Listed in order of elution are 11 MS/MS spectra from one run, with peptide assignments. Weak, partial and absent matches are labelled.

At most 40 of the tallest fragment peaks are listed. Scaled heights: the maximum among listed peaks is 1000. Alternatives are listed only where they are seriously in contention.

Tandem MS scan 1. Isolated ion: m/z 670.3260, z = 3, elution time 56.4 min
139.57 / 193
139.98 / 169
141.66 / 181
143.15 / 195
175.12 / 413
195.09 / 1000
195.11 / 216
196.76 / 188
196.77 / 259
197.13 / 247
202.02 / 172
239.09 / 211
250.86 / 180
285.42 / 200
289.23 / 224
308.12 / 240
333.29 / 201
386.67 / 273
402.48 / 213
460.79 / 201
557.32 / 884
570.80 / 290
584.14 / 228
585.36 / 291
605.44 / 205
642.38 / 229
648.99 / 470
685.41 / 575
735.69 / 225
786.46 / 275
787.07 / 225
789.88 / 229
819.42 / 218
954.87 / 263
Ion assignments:
ion	m/z
y1 +R	175.12
y4 +PWV	557.32
y5 +K	685.41
y6 +T	786.46
b2 +HG	195.09
b3-H2O	308.12
prec-CH4SO+++	648.99
Sequence: HGMWGAGLEM(ox)HTKPWVR - moderate / HGM(ox)WGAGLEMHTKPWVR - very low
The fragments leave the site open.

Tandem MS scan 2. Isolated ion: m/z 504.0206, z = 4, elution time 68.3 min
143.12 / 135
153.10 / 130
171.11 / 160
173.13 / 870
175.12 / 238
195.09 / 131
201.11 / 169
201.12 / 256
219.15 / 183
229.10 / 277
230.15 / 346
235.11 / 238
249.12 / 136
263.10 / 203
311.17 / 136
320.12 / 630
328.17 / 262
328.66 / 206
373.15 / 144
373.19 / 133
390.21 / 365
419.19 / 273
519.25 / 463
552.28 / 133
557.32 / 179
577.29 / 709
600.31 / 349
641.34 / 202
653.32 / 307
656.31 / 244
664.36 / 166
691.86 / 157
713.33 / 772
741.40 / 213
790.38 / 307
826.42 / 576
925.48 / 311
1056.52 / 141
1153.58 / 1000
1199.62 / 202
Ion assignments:
ion	m/z
y1 +R	175.12
y4 +ASG	390.21
y5 +E	519.25
y6 +H	656.31
y6++	328.66
y7 +G	713.33
y8 +L	826.42
y9 +V	925.48
y10 +M	1056.52
y11 +P	1153.58
y11++	577.29
y12++ +K	641.34
y13++ +T	691.86
y14++ +V	741.40
b2 +IG	171.11
y4-NH3	373.19
b2-H2O	153.10
a2	143.12
internal VT-CO	173.13
internal GH	195.09
internal PM-CO	201.11
internal VT	201.12
internal PM	229.10
internal TK	230.15
internal DF-CO	235.11
internal DF	263.10
internal GDF	320.12
internal PMV	328.17
internal GDFV	419.19
Sequence: IGDFVVTKPMVLGHEASGR - very high
Precursor mass error: +1.0 ppm | Cleavages seen: 13 of 18 | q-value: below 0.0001 | Residues whose order the peaks leave open: I1-G2, D3-V5, A16-G18

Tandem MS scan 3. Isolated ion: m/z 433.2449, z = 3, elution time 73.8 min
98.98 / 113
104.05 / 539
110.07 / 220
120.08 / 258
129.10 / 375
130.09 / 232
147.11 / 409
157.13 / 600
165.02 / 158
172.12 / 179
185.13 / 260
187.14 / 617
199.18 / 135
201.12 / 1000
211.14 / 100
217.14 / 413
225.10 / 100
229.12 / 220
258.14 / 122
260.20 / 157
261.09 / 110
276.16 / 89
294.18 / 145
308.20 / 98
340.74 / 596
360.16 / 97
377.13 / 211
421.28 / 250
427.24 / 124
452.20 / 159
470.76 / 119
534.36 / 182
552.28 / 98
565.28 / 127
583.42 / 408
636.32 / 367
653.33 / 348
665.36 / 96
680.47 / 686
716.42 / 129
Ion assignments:
ion	m/z
y1 +K	147.11
y2 +E	276.16
y6	716.42
y7++ +H	427.24
y8++ +S	470.76
y1-H2O	129.10
y1-NH3	130.09
y2-H2O	258.14
a2	217.14
M immonium	104.05
H immonium	110.07
Sequence: MLLSHVDLIEK - very high
Precursor mass error: +1.3 ppm | Cleavages seen: 5 of 10 | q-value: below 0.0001 | Residues whose order the peaks leave open: M1-L3, V6-I9

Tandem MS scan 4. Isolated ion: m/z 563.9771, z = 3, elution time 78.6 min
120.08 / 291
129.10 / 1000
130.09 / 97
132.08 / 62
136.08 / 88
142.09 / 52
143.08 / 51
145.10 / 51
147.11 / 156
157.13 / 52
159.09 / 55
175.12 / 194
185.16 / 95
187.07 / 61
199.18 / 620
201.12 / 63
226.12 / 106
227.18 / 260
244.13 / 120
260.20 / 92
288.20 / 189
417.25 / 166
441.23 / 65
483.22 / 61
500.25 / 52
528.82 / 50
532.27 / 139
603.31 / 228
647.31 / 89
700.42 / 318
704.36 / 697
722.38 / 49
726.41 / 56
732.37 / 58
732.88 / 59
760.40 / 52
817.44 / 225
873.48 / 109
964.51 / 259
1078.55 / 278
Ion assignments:
ion	m/z
y1 +R	175.12
y2 +L	288.20
y3 +E	417.25
y4 +D	532.27
y5 +A	603.31
y6 +T	704.36
y7 +I	817.44
y8 +F	964.51
y9 +N	1078.55
y13++	732.37
b2 +IL	227.18
b7	726.41
b8 +F	873.48
a2	199.18
internal AA	143.08
internal AD	187.07
internal DK	244.13
F immonium	120.08
y13++ 13C	732.88
Sequence: ILAADKNFITADELR - very high
Precursor mass error: -0.2 ppm | Cleavages seen: 10 of 14 | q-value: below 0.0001 | Residues whose order the peaks leave open: A3-K6

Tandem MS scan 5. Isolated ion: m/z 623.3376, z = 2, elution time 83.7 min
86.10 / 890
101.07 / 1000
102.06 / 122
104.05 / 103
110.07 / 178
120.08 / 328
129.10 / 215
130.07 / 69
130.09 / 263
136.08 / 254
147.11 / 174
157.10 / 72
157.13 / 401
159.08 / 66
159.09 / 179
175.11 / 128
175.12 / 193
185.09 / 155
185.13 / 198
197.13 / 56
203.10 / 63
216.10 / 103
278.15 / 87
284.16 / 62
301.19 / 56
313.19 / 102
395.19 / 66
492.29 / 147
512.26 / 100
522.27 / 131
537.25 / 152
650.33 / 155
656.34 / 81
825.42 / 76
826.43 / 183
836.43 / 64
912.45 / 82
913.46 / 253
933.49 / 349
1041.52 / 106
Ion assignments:
ion	m/z
y1 +K	147.11
y2 +M	278.15
y4 +MQ	537.25
y5 +L	650.33
y7 +SV	836.43
y8 +P	933.49
b2 +AL	185.13
b3 +Q	313.19
y1-H2O	129.10
y1-NH3	130.09
y9-H2O++	522.27
a2	157.13
internal PS-CO	157.10
internal PS	185.09
internal PSV	284.16
internal PSVLMQ	656.34
L/I immonium	86.10
Q immonium	101.07
M immonium	104.05
Sequence: ALQPSVLMQMK - very high
Precursor mass error: -1.2 ppm | Cleavages seen: 7 of 10 | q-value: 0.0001 | Residues whose order the peaks leave open: A1-L2, S5-V6, M8-Q9

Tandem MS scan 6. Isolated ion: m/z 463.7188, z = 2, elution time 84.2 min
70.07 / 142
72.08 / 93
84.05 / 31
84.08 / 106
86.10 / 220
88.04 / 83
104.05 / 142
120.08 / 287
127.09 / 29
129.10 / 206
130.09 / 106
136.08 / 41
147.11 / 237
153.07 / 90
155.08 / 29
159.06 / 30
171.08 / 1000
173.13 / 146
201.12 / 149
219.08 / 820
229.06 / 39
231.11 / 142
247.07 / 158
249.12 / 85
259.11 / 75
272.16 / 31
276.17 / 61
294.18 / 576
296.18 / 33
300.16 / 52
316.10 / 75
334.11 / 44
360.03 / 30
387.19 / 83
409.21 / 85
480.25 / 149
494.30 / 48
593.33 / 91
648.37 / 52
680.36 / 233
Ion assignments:
ion	m/z
y1 +K	147.11
y2 +F	294.18
y3 +D	409.21
y4 +A	480.25
y5 +L	593.33
y6 +S	680.36
b2 +DM	247.07
b3 +S	334.11
y1-H2O	129.10
y1-NH3	130.09
y2-H2O	276.17
b2-H2O	229.06
b3-H2O	316.10
a1	88.04
a2	219.08
internal SL-CO	173.13
internal SL	201.12
internal SLA	272.16
internal LAD	300.16
internal SLAD	387.19
K-NH3 immonium	84.08
L/I immonium	86.10
M immonium	104.05
F immonium	120.08
Sequence: DMSLADFK - very high
Precursor mass error: +1.6 ppm | Cleavages seen: 6 of 7 | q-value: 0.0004 | Residues whose order the peaks leave open: D1-M2

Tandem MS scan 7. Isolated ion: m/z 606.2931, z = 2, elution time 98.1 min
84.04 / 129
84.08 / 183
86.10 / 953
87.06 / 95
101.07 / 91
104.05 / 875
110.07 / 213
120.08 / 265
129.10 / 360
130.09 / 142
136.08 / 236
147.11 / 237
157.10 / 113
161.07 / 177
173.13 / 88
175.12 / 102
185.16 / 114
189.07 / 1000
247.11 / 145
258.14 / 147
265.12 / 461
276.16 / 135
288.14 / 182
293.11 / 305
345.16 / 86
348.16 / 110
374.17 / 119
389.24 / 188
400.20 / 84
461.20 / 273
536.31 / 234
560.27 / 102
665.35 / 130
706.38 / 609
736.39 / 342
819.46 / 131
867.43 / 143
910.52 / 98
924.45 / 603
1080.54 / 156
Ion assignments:
ion	m/z
y1 +K	147.11
y2 +E	276.16
y3 +L	389.24
y4 +F	536.31
y5 +E	665.35
y6 +A	736.39
y7 +M	867.43
y8 +G	924.45
y10 +GV	1080.54
b2 +MG	189.07
b3 +V	288.14
b4 +G	345.16
y1-H2O	129.10
y1-NH3	130.09
y2-H2O	258.14
a2	161.07
internal GV	157.10
internal AEF	348.16
E-H2O immonium	84.04
K-NH3 immonium	84.08
L/I immonium	86.10
M immonium	104.05
F immonium	120.08
Sequence: MGVGMAEFLEK - very high
Precursor mass error: -0.8 ppm | Cleavages seen: 10 of 10 | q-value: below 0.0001 | Residues whose order the peaks leave open: none

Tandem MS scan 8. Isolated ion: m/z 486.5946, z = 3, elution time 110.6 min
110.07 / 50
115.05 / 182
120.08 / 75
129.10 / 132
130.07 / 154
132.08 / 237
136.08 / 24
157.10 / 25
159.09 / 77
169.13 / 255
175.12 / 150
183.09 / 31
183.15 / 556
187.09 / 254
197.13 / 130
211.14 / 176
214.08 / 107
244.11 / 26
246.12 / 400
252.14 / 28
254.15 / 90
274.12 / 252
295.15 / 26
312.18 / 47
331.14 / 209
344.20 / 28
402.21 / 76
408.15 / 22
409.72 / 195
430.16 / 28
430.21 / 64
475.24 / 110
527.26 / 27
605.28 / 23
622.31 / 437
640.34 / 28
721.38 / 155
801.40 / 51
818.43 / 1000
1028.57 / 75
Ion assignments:
ion	m/z
y1 +R	175.12
y2 +H	312.18
y3 +Y	475.24
y4 +F	622.31
y5 +V	721.38
y6 +P	818.43
y6++	409.72
y8 +PI	1028.57
b2 +SW	274.12
b3 +G	331.14
b4 +V	430.21
b5 +P	527.26
b6 +I	640.34
y2-NH3	295.15
y4-NH3	605.28
y6-NH3	801.40
a2	246.12
a4	402.21
internal GV-CO	129.10
internal GV	157.10
internal VP-CO	169.13
internal PI-CO	183.15
internal VP	197.13
internal PI	211.14
internal WG	244.11
internal GVP	254.15
internal PVF	344.20
H immonium	110.07
F immonium	120.08
Y immonium	136.08
W immonium	159.09
Sequence: SWGVPIPVFYHR - very high
Precursor mass error: +0.3 ppm | Cleavages seen: 10 of 11 | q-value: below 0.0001 | Residues whose order the peaks leave open: S1-W2

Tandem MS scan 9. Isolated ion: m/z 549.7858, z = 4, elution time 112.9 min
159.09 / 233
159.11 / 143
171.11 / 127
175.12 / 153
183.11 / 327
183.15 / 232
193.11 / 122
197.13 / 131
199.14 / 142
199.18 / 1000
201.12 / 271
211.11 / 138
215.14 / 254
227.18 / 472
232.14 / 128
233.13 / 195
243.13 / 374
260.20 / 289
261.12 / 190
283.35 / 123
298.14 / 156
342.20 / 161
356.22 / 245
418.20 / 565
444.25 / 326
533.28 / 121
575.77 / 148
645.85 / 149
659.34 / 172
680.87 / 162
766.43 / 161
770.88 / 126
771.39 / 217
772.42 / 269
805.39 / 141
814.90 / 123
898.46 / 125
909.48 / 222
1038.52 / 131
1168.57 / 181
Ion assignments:
ion	m/z
y2 +IK	260.20
y5 +MHM	659.34
y6 +L	772.42
y7 +H	909.48
y8 +E	1038.52
y12++	770.88
b2 +LL	227.18
b3 +E	356.22
y9-NH3++	575.77
y13-H2O++	805.39
a2	199.18
internal LEV	342.20
y12++ 13C	771.39
Sequence: LLEVNSPYLEEHLMHMIK - high
Precursor mass error: +1.0 ppm | Cleavages seen: 8 of 17 | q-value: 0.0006 | Residues whose order the peaks leave open: V4-S6, P7-E10, M14-M16, I17-K18

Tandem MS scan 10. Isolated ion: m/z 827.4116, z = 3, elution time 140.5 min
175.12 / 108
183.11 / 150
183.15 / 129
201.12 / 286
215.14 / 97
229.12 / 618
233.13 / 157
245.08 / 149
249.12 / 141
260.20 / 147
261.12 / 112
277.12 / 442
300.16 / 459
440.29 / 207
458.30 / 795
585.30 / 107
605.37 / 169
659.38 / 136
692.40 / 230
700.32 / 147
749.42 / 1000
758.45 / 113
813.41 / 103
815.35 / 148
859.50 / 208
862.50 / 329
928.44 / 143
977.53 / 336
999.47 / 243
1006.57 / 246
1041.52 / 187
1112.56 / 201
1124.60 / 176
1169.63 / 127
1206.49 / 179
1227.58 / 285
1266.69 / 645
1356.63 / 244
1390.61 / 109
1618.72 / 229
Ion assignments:
ion	m/z
y2 +LK	260.20
y4 +PT	458.30
y5 +F	605.37
y6 +S	692.40
y7 +G	749.42
y8 +I	862.50
y9 +D	977.53
y10 +F	1124.60
b2 +LD	229.12
b3 +A	300.16
b8	928.44
b9 +L	1041.52
b10 +A	1112.56
b11 +D	1227.58
b12 +E	1356.63
b14 +FD	1618.72
y4-H2O	440.29
a2	201.12
internal TL	215.14
internal DE	245.08
internal EF-CO	249.12
internal EF	277.12
Sequence: LDAIDDRELADEFDIGSFPTLK - very high
Precursor mass error: +0.5 ppm | Cleavages seen: 14 of 21 | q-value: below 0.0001 | Residues whose order the peaks leave open: L1-D2, I4-E8, P19-T20, L21-K22

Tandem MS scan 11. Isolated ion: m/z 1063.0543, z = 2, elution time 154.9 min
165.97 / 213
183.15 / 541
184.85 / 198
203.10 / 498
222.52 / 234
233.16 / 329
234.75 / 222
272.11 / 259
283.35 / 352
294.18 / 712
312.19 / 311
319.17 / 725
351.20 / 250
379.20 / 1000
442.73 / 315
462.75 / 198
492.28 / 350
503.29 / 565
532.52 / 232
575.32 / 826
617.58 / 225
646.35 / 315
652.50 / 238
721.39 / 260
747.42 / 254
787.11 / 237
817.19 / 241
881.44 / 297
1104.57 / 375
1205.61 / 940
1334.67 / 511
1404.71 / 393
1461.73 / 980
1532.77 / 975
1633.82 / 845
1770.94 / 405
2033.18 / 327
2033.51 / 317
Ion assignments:
ion	m/z
y3 +SGR	319.17
y5 +AL	503.29
y7 +LM	747.42
y10 +LED	1104.57
y11 +T	1205.61
y13 +AQ	1404.71
y14 +G	1461.73
y15 +A	1532.77
y16 +T	1633.82
b4	379.20
b5 +L	492.28
b8 +TAG	721.39
b6-H2O	575.32
b7-H2O	646.35
a4	351.20
internal PLT-H2O	294.18
internal PLT	312.19
Sequence: (pyro)-QGLPLTAGAQTLEDLMALSGR - very high
Precursor mass error: +2.6 ppm | Cleavages seen: 10 of 20 | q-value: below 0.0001 | Residues whose order the peaks leave open: Q1-P4, A9-Q10, L12-D14, L15-M16, A17-L18, S19-R21

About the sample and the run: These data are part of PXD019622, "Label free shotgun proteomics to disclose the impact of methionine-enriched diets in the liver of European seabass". Sample species: Dicentrarchus labrax. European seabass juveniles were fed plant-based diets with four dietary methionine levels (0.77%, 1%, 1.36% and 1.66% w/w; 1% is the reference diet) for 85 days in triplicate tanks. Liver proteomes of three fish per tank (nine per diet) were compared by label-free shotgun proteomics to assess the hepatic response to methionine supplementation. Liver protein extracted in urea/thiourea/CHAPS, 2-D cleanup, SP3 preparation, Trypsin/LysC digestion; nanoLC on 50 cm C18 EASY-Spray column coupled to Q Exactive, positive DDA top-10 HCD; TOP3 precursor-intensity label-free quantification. Sample conditions: material: liver; time: 85 days of feeding. The proteins were cleaved with trypsin. Which instrument? Q Exactive.